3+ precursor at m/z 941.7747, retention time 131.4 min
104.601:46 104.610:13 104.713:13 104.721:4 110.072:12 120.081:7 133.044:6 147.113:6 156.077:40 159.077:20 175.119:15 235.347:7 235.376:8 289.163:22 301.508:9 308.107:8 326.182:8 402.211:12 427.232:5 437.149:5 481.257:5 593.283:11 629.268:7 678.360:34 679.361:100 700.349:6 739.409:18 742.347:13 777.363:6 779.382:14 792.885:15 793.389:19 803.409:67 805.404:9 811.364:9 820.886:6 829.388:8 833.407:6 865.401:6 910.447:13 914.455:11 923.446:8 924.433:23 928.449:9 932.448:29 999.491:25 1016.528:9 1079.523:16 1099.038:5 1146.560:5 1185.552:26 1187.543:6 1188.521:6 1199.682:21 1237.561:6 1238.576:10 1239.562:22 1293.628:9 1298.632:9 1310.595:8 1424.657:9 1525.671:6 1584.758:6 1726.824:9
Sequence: AYHEQLSVAE[Carbamidomethyl]ITNAC[Carbamidomethyl]FEPANQM[Oxidation]VK
How sure: 90%
Precursor mass error: +0.7 ppm
Matched intensity: 44%
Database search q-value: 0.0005
Neutral mass: 2822.302 Da
Order not shown by the fragments: A1-Q5, P18-V23
Annotation:
  803.409 y7
  932.448 y8
  1185.552 b10
  999.491 b9
  1239.562 y10
  793.389 b14^2 isotope
  739.409 y7-64
  1079.523 y9
  792.885 b14^2
  742.347 b6
  910.447 b8-18
  402.211 y7^2
  110.072 Imm-H
  593.283 b10^2
  914.455 y8-18
  1298.632 b11
  1424.657 y12
  928.449 b8
  811.364 b7-18
  829.388 b7
  1310.595 y11
  120.081 Imm-F
  629.268 b5
  700.349 b12^2
  133.044 Imm-C(cam)
  147.113 y1
  1525.671 y13
  1584.758 b14
  437.149 internal C[Carbamidomethyl]FE

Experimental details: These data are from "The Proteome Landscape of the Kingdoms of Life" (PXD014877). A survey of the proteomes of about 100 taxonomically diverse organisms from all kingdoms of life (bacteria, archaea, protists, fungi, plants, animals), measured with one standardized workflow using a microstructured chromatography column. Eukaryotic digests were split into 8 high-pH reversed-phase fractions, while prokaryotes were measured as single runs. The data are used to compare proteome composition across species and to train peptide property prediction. Recorded for this sample: organism: Gallus gallus; fraction: high-pH fraction 7. For digestion, trypsin was used. Data were collected with HCD fragmentation on Q Exactive.